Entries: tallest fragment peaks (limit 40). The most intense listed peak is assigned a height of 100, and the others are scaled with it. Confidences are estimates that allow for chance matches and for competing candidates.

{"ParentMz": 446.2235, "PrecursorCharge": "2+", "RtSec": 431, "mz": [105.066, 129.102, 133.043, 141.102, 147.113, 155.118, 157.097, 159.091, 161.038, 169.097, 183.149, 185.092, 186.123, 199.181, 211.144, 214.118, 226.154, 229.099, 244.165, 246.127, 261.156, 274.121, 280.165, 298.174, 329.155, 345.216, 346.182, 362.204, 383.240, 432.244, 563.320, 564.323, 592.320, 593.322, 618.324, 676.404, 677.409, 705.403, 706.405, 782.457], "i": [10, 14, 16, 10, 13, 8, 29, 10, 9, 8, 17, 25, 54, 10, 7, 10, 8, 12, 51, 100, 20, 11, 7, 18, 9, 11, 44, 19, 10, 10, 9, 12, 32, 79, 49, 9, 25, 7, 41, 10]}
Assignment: C[+57.0215]IWSTPK, 0.99
Calculated mass: 890.4320 Da; Error: +0.5 ppm; Matched intensity: 34%; Cleavages seen: 5 of 6
Fragment assignments: 147.113 (y(1)), 244.165 (y(2)), 345.216 (y(3)), 432.244 (y(4)), 618.324 (y(5)), 274.121 (b(2)), 129.102 (y(1)-18), 226.154 (y(2)-18), 133.043 (a(1)), 246.127 (a(2)), 159.091 (W immonium)

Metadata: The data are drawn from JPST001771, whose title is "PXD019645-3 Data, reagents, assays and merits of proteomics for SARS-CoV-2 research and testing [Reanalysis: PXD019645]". Protein cleavage by trypsin. The instrument used was Orbitrap Fusion Lumos.